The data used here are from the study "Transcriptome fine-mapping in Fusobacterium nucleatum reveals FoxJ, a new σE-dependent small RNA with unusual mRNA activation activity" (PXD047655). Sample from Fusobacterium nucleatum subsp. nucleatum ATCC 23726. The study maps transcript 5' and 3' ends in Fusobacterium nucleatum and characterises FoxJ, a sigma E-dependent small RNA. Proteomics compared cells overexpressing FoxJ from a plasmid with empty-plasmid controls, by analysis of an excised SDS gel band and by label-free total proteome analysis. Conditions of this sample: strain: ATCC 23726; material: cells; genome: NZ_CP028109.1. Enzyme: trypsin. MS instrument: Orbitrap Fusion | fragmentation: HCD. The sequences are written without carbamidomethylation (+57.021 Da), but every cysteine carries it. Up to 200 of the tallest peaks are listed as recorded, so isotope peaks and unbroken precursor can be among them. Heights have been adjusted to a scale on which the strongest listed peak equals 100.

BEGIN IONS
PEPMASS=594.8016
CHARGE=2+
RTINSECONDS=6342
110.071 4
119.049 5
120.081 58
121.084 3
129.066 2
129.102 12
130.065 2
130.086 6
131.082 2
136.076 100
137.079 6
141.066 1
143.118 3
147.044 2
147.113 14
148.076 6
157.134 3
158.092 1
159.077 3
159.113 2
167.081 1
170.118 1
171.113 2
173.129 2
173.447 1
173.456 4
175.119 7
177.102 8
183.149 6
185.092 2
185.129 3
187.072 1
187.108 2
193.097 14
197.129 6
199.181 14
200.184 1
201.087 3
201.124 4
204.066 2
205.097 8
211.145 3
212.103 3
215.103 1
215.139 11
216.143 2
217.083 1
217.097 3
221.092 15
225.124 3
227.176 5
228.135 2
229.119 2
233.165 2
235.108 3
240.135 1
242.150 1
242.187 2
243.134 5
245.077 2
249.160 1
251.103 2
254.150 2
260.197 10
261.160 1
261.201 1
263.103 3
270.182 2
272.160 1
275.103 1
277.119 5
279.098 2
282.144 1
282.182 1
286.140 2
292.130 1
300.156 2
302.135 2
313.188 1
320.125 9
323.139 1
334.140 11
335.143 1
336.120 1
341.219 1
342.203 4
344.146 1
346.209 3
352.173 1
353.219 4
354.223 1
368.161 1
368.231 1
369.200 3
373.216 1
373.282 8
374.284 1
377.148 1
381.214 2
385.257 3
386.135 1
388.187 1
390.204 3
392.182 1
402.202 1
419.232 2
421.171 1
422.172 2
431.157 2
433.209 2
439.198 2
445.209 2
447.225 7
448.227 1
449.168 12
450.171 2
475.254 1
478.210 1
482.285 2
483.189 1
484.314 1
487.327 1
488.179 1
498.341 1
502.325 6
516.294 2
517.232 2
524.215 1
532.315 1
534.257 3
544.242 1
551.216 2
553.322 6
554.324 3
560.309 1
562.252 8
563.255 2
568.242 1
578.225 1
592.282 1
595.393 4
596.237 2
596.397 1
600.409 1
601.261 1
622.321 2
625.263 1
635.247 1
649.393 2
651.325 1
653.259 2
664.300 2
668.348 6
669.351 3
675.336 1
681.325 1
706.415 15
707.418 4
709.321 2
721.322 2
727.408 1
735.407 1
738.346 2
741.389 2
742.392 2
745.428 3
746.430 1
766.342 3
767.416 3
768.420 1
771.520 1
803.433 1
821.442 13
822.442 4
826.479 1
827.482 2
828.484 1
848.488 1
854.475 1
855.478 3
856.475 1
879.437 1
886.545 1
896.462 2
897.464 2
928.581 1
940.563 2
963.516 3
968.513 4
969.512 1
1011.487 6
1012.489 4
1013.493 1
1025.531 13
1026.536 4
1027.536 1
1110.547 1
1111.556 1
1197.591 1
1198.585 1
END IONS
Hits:
1) YGFDGFELIK (0.99)
Monoisotopic mass: 1187.5863 Da | Explained intensity: 59% | Bonds covered: 9 of 9 | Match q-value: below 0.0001 | Protein: AP endonuclease, family 2 (HMPREF0397_0109, D5RA74) | Protein positions: 27-36 | Protein's organism: Fusobacterium nucleatum | Observed mass: 1187.589 Da | Residues whose order the peaks leave open: none
Fragment assignments: 120.08 F immonium, 121.08 F immonium isotope, 129.10 y1-H2O, 130.09 y1-NH3, 136.08 Y immonium, 137.08 Y immonium isotope, 147.11 y1, 177.10 int(GF-CO), 193.10 a2, 199.18 int(LI-CO), 200.18 int(LI-CO) isotope, 205.10 int(GF), 215.14 int(EL-CO), 216.14 int(EL-CO) isotope, 221.09 b2, 225.12 int(EL-H2O), 227.18 int(LI), 235.11 int(FD-CO), 242.19 y2-H2O, 243.13 int(EL), 260.20 y2, 261.20 y2 isotope, 263.10 int(FD), 277.12 int(FE), 320.13 int(GFD), 334.14 int(GFE), 335.14 int(GFE) isotope, 368.16 b3, 373.28 y3, 374.28 y3 isotope, 377.15 int(GFDG), 390.20 int(FEL), 447.23 int(GFEL), 448.23 int(GFEL) isotope, 449.17 int(DGFE), 450.17 int(DGFE) isotope, 483.19 b4, 484.31 y4-H2O, 502.33 y4, 649.39 y5, 706.42 y6, 707.42 y6 isotope, 803.43 y7-H2O, 821.44 y7, 822.44 y7 isotope, 968.51 y8, 969.51 y8 isotope, 1025.53 y9, 1026.54 y9 isotope, 1027.54 y9 2nd isotope